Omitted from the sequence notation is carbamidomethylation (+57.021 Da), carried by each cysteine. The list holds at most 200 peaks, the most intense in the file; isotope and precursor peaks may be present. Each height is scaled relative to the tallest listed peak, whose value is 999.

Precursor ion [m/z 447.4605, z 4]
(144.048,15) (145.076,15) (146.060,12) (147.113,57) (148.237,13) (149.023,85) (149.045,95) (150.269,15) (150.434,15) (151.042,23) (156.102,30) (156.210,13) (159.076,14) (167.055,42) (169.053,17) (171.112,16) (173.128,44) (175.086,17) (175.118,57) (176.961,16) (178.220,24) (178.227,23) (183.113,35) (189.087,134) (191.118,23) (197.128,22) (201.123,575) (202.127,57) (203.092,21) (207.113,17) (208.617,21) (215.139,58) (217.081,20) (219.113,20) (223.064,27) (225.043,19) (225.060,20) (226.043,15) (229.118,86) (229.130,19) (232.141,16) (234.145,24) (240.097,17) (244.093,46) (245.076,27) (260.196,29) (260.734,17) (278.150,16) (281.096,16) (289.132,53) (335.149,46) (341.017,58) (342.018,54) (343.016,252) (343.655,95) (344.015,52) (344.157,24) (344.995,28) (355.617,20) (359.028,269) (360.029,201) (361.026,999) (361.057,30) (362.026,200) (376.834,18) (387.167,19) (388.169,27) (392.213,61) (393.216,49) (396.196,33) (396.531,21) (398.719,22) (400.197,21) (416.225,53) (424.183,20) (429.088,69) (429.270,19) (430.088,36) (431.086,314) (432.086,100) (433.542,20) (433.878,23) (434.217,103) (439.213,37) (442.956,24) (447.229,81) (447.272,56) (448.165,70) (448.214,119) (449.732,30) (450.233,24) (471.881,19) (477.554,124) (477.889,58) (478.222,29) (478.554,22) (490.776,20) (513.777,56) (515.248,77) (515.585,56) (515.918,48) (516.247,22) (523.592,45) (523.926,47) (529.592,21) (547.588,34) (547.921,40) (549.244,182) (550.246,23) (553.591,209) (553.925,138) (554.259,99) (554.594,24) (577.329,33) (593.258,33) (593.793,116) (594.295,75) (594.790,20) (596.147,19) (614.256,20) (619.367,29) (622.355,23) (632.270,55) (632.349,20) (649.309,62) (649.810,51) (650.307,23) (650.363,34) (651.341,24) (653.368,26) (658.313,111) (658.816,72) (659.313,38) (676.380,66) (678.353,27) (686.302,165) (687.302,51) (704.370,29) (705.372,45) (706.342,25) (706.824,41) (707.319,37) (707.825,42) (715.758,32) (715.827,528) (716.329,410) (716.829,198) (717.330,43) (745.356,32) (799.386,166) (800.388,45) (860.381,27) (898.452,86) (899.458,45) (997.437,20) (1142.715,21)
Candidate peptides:
- GADIDECKVIHDVCR - 0.99
Modifications: only the fixed ones
Mass error: -0.5 ppm
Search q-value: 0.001
Source protein: Fibrillin-1 (FBN1, P35555)
Taxon: Homo sapiens
Observed mass: 1785.813 Da
Order not shown by the fragments: G1-A2
Peak assignments:
* 175.118 = y1
* 244.093 = b3
* 335.149 = y2
* 343.655 = y5²⁺
* 344.157 = y5²⁺ isotope
* 396.196 = y9³⁺
* 396.531 = y9³⁺ isotope
* 400.197 = y6²⁺
* 434.217 = y3
* 439.213 = y10³⁺
* 442.956 = parent-H2O⁴⁺
* 449.732 = y7²⁺
* 450.233 = y7²⁺ isotope
* 477.554 = y11³⁺
* 477.889 = y11³⁺ isotope
* 478.222 = y11³⁺ 2nd isotope
* 478.554 = y11³⁺ 3rd isotope
* 513.777 = y8²⁺
* 515.248 = y12³⁺
* 515.585 = y12³⁺ isotope
* 515.918 = y12³⁺ 2nd isotope
* 549.244 = y4
* 550.246 = y4 isotope
* 553.591 = y13³⁺
* 553.925 = y13³⁺ isotope
* 554.259 = y13³⁺ 2nd isotope
* 554.594 = y13³⁺ 3rd isotope
* 593.793 = y9²⁺
* 594.295 = y9²⁺ isotope
* 649.309 = y10-H2O²⁺
* 649.810 = y10-H2O²⁺ isotope
* 650.307 = y10-H2O²⁺ 2nd isotope
* 658.313 = y10²⁺
* 658.816 = y10²⁺ isotope
* 659.313 = y10²⁺ 2nd isotope
* 686.302 = y5
* 687.302 = y5 isotope
* 706.824 = y11-H2O²⁺
* 715.827 = y11²⁺
* 716.329 = y11²⁺ isotope
* 716.829 = y11²⁺ 2nd isotope
* 717.330 = y11²⁺ 3rd isotope
* 799.386 = y6
* 800.388 = y6 isotope
* 898.452 = y7
* 899.458 = y7 isotope

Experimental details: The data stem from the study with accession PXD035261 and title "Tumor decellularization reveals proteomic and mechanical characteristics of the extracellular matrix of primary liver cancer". The biological source of the sample is Homo sapiens. For digestion, trypsin was used. The peptide ions were fragmented by HCD; the mass spectrometer was Orbitrap Fusion Lumos.